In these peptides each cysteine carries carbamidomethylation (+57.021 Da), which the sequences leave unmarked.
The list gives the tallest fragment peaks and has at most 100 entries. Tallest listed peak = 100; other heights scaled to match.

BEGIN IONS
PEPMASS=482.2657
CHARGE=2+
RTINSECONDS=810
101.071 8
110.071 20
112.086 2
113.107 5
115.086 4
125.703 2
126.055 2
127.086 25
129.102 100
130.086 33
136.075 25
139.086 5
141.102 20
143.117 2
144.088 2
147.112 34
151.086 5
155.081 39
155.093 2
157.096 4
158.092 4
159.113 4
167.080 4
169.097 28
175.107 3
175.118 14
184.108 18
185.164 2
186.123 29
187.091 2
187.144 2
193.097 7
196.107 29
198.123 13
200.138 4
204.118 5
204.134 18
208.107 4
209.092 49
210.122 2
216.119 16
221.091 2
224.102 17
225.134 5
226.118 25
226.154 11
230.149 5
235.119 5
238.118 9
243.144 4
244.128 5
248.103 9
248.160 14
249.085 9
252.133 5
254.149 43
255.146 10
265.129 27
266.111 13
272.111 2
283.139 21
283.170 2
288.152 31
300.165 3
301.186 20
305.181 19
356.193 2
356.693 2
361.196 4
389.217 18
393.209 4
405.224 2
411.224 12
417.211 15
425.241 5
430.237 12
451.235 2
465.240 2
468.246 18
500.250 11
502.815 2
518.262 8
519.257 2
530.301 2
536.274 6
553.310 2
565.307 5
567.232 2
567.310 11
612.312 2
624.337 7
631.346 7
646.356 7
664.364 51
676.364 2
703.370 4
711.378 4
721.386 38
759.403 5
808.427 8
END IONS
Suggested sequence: not identified
Precursor neutral mass: 962.517 Da

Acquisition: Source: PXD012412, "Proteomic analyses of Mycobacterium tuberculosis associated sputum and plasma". The study covers Mycobacterium tuberculosis and Homo sapiens. Recorded for this sample: extract: FASP tryptic digest. The sample was digested using trypsin. Mass spectrometer Q Exactive, fragmentation HCD.